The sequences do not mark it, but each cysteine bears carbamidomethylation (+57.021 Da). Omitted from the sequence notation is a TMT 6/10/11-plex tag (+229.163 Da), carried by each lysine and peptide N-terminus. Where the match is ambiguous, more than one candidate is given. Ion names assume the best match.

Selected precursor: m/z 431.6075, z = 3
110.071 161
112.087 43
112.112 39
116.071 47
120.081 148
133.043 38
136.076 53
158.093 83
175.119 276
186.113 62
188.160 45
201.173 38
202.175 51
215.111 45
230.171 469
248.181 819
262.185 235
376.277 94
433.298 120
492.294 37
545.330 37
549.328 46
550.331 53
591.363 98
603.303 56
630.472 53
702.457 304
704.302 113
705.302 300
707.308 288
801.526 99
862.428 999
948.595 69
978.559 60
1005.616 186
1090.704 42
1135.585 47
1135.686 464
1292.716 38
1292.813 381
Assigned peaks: 175.119 (y1+), 492.294 (y4+), 591.363 (y5+), 702.457 (b2+), 801.526 (b3+), 948.595 (b4+), 1005.616 (b5+), 158.093 (y1-NH3+), 1292.813 (prec+), 112.087 (imm(R-NH3)), 120.081 (imm(F)), 230.171 (whole tag)
Putative peptide: KDVFGLR (98%)
PTMs: only the fixed ones; Error: -0.9 ppm; Precursor neutral mass: 1291.801 Da; Residues whose order the peaks leave open: K1-D2

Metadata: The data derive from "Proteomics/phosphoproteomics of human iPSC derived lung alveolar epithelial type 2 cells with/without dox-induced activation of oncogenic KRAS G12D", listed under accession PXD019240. The origin of the sample is Homo sapiens. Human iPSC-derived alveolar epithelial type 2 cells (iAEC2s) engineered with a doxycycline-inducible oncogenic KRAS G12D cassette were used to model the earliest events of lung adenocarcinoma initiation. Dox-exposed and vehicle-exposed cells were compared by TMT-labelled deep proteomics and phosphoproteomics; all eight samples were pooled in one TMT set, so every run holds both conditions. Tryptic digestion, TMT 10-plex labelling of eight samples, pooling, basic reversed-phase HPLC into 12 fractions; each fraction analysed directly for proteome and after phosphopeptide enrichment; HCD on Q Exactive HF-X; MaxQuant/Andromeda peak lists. Sample conditions: strain: iPSC line with NKX2-1 GFP and SFTPC tdTomato reporters; material: iPSC-derived alveolar epithelial type 2 cells; genotype: doxycycline-inducible KRAS G12D in AAVS1; extract: whole proteome; tmt mix: doxycycline vs vehicle. Peptides were produced with trypsin as the protease. Instrument used: Q Exactive HF-X. Peaks come from MaxQuant's processed lists, in which most multiply charged fragments are given as 1+.